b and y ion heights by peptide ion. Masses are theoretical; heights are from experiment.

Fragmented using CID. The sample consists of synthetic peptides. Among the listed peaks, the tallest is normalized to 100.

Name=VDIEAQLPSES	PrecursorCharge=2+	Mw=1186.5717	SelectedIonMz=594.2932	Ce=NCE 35
# Product m/z	Abund	ion
215.103	1	b2
235.092	1	y2
322.124	1	y3
328.187	1	b3
419.177	55	y4
457.229	8	b4
528.266	9	b5
532.261	100	y5
656.325	99	b6
660.320	7	y6
731.357	9	y7
769.409	62	b7
860.400	4	y8
866.462	1	b8
953.494	1	b9
973.484	1	y9
1082.536	3	b10
1088.511	1	y10

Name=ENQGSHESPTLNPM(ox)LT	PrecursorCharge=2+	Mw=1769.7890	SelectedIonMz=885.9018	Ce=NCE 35
# Product m/z	Abund	ion
372.151	1	b3
380.185	4	y3
429.173	1	b4
477.238	68	y4
483.699	2	b9++
516.205	3	b5
534.223	1	b10++
590.765	2	b11++
591.281	41	y5
628.303	1	y11++
647.787	2	b12++
653.264	3	b6
671.819	2	y12++
696.313	3	b13++
700.330	2	y13++
704.365	11	y6
764.359	7	y14++
769.831	25	b14++
782.306	8	b7
805.412	4	y7
821.380	8	y15++
826.373	100	b15++
869.338	29	b8
902.465	16	y8
966.391	1	b9
989.497	4	y9
1067.439	6	b10
1118.540	2	y10
1180.523	72	b11
1255.599	2	y11
1294.566	100	b12
1342.631	1	y12
1399.652	2	y13
1527.711	1	y14

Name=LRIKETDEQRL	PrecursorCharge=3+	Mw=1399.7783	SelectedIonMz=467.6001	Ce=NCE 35
# Product m/z	Abund	ion
132.102	1	y1
208.634	4	y3++
256.189	4	b4++
270.192	20	b2
273.156	1	y4++
288.203	14	y2
320.711	31	b5++
330.669	4	y5++
371.235	23	b6++
381.193	18	y6++
383.277	13	b3
416.262	77	y3
428.748	100	b7++
445.714	35	y7++
493.269	15	b8++
509.762	6	y8++
511.371	38	b4
545.304	100	y4
557.299	2	b9++
566.304	9	y9++
640.414	21	b5
644.354	18	y10++
660.331	55	y5
741.462	2	b6
761.379	26	y6
856.489	3	b7
890.421	7	y7
985.531	1	b8
1018.516	1	y8

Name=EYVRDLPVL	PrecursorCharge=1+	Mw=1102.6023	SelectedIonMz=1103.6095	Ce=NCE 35
# Product m/z	Abund	ion
328.223	4	y3
392.182	4	b3
441.307	5	y4
548.283	21	b4
556.334	2	y5
663.310	97	b5
712.435	11	y6
776.394	43	b6
811.504	16	y7
873.446	7	b7
972.515	63	b8
974.567	100	y8

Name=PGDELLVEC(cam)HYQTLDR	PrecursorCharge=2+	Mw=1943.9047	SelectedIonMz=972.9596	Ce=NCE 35
# Product m/z	Abund	ion
270.108	1	b3
290.146	1	y2
399.151	11	b4
403.230	3	y3
504.278	10	y4
512.235	10	b5
546.748	1	y8++
611.269	2	y9++
625.319	17	b6
632.336	11	y5
657.295	1	b11++
660.804	2	y10++
717.346	2	y11++
721.324	1	b12++
724.388	12	b7
771.848	1	b13++
773.888	4	y12++
795.400	26	y6
828.390	1	b14++
838.409	22	y13++
853.430	12	b8
885.904	3	b15++
895.923	10	y14++
924.433	7	y15++
932.458	26	y7
1013.461	4	b9
1092.489	54	y8
1150.520	20	b10
1221.532	100	y9
1313.583	15	b11
1320.600	65	y10
1433.684	32	y11
1441.642	14	b12
1542.689	2	b13
1546.768	8	y12
1655.773	3	b14
1675.811	1	y13
1770.800	16	b15
1790.838	1	y14
1847.859	1	y15

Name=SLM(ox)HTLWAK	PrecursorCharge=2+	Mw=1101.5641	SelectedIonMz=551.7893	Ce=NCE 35
# Product m/z	Abund	ion
201.123	8	b2
218.150	10	y2
243.112	6	b4++
259.160	2	y4++
348.159	7	b3
350.178	2	b6++
378.214	7	y6++
404.229	23	y3
443.218	15	b7++
451.731	100	y7++
485.218	14	b4
508.273	15	y8++
517.313	16	y4
586.265	10	b5
618.361	33	y5
699.349	13	b6
755.420	61	y6
885.429	19	b7
902.455	25	y7
956.466	38	b8
1015.539	1	y8

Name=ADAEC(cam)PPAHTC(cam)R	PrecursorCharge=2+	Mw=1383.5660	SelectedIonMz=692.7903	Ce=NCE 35
# Product m/z	Abund	ion
258.108	2	b3
335.150	3	y2
371.177	3	y6++
387.151	6	b4
419.703	17	y7++
436.197	9	y3
475.195	1	b9++
499.718	23	y8++
547.182	13	b5
564.240	4	y9++
573.256	12	y4
599.758	61	y10++
605.734	1	b11++
644.234	6	b6
644.293	6	y5
657.272	2	y11++
741.287	15	b7
741.346	15	y6
812.324	4	b8
838.399	100	y7
949.383	7	b9
998.430	14	y8
1050.431	3	b10
1127.472	1	y9
1198.509	1	y10
1210.462	1	b11

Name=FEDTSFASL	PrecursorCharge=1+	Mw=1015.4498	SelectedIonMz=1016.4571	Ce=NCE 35
# Product m/z	Abund	ion
392.145	9	b3
437.239	3	y4
493.193	11	b4
524.271	5	y5
580.225	14	b5
625.319	10	y6
727.293	43	b6
740.346	4	y7
798.330	100	b7
869.389	1	y8
885.362	86	b8

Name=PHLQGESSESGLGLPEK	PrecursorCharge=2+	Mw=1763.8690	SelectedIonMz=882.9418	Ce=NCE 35
# Product m/z	Abund	ion
276.155	1	y2
348.203	5	b3
373.208	53	y3
465.251	1	y9++
476.262	8	b4
486.292	4	y4
533.283	4	b5
543.314	19	y5
552.283	1	y11++
555.247	1	b11++
611.789	1	b12++
640.299	4	b13++
645.315	3	y13++
656.398	6	y6
662.326	19	b6
696.841	3	b14++
709.344	1	y14++
713.419	10	y7
745.368	1	b15++
749.358	8	b7
765.886	7	y15++
800.451	21	y8
809.889	12	b16++
834.415	50	y16++
836.390	6	b8
929.494	6	y9
965.432	15	b9
1016.526	14	y10
1052.464	7	b10
1103.558	33	y11
1109.486	5	b11
1222.570	24	b12
1232.600	9	y12
1279.591	11	b13
1289.622	50	y13
1392.675	100	b14
1417.681	27	y14
1489.728	1	b15
1530.765	50	y15
1618.771	2	b16
1667.823	1	y16

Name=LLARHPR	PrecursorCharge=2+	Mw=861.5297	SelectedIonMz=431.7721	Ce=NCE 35
# Product m/z	Abund	ion
175.119	34	y1
227.175	29	b2
272.172	71	y2
283.169	7	y4++
296.190	18	b5++
298.213	8	b3
318.688	28	y5++
344.716	6	b6++
375.230	22	y6++
409.231	100	y3
454.314	62	b4
565.332	4	y4
591.373	88	b5
636.369	14	y5
688.425	20	b6
749.453	2	y6